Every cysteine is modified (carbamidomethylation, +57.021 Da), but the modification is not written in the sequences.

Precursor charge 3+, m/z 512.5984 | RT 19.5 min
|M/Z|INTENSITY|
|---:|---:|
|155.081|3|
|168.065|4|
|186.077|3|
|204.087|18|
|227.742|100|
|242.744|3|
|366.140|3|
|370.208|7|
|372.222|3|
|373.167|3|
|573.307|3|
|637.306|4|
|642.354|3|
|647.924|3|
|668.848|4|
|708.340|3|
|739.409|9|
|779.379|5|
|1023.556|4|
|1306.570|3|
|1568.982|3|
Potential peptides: {"QAPTPSQSPAAQGPAK": 0.90}
Modified residues: none; Precursor error: -0.4 ppm; Share of listed intensity explained: 16%; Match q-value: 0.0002; Precursor neutral mass: 1534.773 Da; Stretches of unproven order: Q1-A2, P3-S8, A10-Q12, G13-K16
Assigned peaks:
* 372.222 = y4
* 642.354 = y7
* 739.409 = y8
* 370.208 = y8^2
* 668.848 = y14^2
* 779.379 = b8-H2O

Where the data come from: Enzymatic digestion was performed using trypsin. How were the ions fragmented? By HCD.